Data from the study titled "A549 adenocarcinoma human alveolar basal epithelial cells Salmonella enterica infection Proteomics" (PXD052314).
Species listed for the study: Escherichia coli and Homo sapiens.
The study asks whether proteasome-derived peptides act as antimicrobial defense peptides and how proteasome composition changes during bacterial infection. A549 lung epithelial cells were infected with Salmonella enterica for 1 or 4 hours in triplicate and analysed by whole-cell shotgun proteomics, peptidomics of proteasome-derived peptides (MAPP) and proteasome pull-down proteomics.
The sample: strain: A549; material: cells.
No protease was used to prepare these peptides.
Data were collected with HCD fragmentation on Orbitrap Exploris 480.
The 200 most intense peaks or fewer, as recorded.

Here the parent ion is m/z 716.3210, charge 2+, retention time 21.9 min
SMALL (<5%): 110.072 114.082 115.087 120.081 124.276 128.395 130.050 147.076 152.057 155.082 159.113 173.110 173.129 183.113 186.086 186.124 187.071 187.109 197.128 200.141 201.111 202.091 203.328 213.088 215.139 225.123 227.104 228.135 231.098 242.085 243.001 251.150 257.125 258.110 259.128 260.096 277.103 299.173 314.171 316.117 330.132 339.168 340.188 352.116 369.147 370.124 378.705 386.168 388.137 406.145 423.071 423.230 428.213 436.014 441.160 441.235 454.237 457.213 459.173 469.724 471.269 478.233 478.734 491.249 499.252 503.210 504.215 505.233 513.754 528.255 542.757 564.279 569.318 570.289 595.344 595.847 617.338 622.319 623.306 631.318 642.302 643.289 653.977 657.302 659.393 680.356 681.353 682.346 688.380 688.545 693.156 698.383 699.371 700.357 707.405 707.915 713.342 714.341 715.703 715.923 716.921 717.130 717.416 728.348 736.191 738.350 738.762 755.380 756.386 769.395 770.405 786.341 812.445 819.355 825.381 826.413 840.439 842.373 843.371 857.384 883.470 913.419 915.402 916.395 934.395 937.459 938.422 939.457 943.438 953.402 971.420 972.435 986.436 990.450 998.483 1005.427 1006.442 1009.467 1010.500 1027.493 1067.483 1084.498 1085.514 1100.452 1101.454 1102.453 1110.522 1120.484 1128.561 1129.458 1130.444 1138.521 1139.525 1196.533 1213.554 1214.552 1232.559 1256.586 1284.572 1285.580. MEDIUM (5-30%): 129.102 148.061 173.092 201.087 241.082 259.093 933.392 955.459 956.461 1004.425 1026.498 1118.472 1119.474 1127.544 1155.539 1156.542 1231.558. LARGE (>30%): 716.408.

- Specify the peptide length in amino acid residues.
  Length: 13 residues.

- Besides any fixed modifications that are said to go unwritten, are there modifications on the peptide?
  No reportable modification.

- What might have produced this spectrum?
  AEINANRADAEEE - 99%

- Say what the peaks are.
    130.05 y1-H2O
  148.06 y1
  173.09 a2
  186.09 NA internal
  187.07 AD internal
  200.14 IN-CO internal
  201.09 b2
  202.09 b2 M+1
  228.14 IN internal
  258.11 ADA internal
  259.09 y2-H2O
  260.10 y2-H2O M+1
  277.10 y2
  299.17 INA internal
  314.17 b3
  330.13 AEE internal
  388.14 y3-H2O
  406.15 y3
  428.21 b4
  457.21 NRAD internal
  459.17 y4-H2O
  469.72 b9-NH3²⁺
  478.23 b9²⁺
  478.73 b9²⁺ M+1
  499.25 b5
  513.75 b10²⁺
  769.40 b7
  770.41 b7 M+1
  819.36 y7
  840.44 b8
  933.39 y8
  934.40 y8 M+1
  955.46 b9
  956.46 b9 M+1
  1004.43 y9
  1005.43 y9 M+1
  1009.47 b10-NH3
  1026.50 b10
  1027.49 b10 M+1
  1100.45 y10-H2O
  1101.45 y10-H2O M+1
  1102.45 y10-H2O M+2
  1118.47 y10
  1119.47 y10 M+1
  1120.48 y10 M+2
  1127.54 a11
  1138.52 b11-NH3
  1139.53 b11-NH3 M+1
  1155.54 b11
  1156.54 b11 M+1
  1213.55 y11-H2O
  1214.55 y11-H2O M+1
  1231.56 y11
  1232.56 y11 M+1
  1256.59 a12
  1284.57 b12
  1285.58 b12 M+1